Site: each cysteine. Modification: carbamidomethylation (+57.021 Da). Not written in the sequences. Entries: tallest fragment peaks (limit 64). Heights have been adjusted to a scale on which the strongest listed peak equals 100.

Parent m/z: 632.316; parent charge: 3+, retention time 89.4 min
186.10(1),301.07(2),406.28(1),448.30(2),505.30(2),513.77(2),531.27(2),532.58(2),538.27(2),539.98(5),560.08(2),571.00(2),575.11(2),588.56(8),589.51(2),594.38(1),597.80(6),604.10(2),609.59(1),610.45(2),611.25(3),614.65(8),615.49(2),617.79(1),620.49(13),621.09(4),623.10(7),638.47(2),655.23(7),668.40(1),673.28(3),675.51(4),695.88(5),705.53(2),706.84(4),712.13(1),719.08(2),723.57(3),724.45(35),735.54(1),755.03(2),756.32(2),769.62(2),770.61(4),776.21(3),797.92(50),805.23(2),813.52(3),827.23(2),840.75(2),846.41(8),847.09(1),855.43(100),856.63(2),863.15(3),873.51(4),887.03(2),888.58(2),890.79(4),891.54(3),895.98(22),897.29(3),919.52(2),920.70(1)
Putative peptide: NADFGDVTGVTLGHEGIGK[Label:13C(6)15N(2)] 0.99
Modified residues: a heavy SILAC label on K19
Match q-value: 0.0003
Stretches of unproven order: N1-A2, V7-T8, G9-K19
Identified fragments: y11(2+) = 538.27 | y14(2+) = 695.88 | y15(2+) = 724.45 | y16(2+) = 797.92 | y17(2+) = 855.43 | b3 = 301.07 | b6 = 620.49 | y17-18(2+) = 846.41 | y18-18(3+) or y12(2+) = 588.56

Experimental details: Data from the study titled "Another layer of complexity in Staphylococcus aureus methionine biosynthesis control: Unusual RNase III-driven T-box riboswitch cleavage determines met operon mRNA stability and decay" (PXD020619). The material is from Staphylococcus aureus subsp. aureus str. Newman. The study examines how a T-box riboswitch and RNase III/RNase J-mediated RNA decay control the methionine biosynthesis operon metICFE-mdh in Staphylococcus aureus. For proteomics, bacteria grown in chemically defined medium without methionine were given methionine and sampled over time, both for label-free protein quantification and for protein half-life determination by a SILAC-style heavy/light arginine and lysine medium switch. Proteolysis was carried out with trypsin. Ions fragmented via CID. Fragments were measured at unit resolution, so match them within 0.5 m/z.